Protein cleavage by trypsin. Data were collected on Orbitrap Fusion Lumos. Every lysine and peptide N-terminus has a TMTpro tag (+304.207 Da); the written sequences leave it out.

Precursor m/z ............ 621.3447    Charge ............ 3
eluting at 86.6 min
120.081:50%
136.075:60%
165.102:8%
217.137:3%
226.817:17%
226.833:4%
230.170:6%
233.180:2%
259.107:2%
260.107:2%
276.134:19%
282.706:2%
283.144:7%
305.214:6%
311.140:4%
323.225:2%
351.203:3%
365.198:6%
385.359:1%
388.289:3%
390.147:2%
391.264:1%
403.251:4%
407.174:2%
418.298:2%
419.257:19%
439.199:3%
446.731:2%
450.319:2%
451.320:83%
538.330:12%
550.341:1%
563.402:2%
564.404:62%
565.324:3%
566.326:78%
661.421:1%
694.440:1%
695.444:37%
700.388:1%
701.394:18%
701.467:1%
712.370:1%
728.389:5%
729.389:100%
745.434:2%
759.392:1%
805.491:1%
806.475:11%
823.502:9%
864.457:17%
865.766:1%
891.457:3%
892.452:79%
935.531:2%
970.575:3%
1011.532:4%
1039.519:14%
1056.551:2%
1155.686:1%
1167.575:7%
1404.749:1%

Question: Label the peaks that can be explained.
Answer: 451.32 (y1+), 564.40 (y2+), 282.71 (y2++), 695.44 (y3+), 823.50 (y4+), 970.58 (y5+), 419.26 (b1+), 566.33 (b2+), 729.39 (b3+), 892.45 (b4+), 1039.52 (b5+), 1167.58 (b6+), 805.49 (y4-H2O+), 806.48 (y4-NH3+), 391.26 (a1+), 538.33 (a2+), 701.39 (a3+), 864.46 (a4+), 1011.53 (a5+), 260.11 (internal QM), 276.13 (internal FQ), 283.14 (internal FY-CO), 311.14 (internal FY), 407.17 (internal FQM), 439.20 (internal YFQ), 120.08 (imm F), 136.08 (imm Y), 305.21 (tag ion)

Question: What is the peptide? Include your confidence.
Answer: NFYYFQMLK
Conf.: 99%
Lower-ranked matches: nothing close

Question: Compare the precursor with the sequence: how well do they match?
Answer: The error is +1.6 ppm, given a calculated m/z of 621.3437.

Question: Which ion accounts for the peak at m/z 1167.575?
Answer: m/z 1167.575 = b6+; the first 6 residues (NFYYFQ), charge 1+.

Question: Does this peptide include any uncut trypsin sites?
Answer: The peptide contains none.